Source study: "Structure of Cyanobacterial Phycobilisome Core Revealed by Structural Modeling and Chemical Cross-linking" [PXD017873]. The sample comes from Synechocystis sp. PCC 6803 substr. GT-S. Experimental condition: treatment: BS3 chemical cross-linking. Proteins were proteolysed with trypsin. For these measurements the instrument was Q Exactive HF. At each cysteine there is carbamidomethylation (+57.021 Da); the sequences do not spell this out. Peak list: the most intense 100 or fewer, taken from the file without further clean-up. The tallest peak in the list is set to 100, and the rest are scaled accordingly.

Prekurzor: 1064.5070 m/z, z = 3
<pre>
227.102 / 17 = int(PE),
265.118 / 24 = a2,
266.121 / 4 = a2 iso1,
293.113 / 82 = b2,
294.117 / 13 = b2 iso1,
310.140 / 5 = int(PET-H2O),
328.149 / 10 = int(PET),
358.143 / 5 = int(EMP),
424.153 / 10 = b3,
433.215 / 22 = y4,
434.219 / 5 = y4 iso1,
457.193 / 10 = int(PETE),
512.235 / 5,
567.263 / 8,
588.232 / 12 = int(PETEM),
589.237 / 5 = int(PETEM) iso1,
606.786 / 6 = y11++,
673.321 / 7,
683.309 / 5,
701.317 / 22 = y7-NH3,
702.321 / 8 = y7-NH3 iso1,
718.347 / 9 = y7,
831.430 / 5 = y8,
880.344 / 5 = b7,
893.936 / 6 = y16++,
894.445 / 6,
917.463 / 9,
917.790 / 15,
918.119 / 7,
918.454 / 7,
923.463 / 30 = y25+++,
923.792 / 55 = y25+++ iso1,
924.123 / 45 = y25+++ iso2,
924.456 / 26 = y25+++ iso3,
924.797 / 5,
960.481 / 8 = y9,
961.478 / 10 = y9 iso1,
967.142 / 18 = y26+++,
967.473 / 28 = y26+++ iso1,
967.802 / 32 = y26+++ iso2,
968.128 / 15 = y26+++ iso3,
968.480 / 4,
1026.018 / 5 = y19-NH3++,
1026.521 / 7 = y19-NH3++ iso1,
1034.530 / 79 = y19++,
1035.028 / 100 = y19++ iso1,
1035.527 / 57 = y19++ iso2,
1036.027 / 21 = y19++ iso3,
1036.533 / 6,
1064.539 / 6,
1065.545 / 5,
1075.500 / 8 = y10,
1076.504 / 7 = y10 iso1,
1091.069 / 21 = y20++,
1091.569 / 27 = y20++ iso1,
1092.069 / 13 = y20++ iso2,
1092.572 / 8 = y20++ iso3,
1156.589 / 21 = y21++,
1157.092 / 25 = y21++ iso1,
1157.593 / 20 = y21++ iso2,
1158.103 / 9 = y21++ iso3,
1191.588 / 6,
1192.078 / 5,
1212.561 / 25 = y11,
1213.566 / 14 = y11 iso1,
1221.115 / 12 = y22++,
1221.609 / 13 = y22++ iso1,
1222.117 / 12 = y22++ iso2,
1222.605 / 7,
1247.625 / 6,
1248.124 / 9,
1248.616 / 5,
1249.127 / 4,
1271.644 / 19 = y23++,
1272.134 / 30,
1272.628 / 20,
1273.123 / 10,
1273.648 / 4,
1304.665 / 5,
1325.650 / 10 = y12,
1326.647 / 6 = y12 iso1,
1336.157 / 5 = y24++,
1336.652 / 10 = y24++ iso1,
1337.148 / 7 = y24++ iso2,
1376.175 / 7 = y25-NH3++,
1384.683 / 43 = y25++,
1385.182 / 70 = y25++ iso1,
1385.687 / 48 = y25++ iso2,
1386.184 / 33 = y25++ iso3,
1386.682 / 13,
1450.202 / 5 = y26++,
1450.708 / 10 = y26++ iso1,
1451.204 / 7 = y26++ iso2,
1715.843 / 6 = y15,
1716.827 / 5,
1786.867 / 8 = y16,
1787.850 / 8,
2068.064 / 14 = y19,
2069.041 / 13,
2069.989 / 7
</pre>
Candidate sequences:
1. YEMPETEMLPAIAYNLIHDELGLDGNSR, probability 99%
Theoretical neutral mass: 3190.4951 Da; Precursor error: +1.3 ppm; Matched intensity: 84%; Source protein: Glutamate decarboxylase (gad, P73043); Taxon: Synechocystis sp.; Stretches of unproven order: Y1-E2, P10-I12, Y14-L16, G22-D24, G25-R28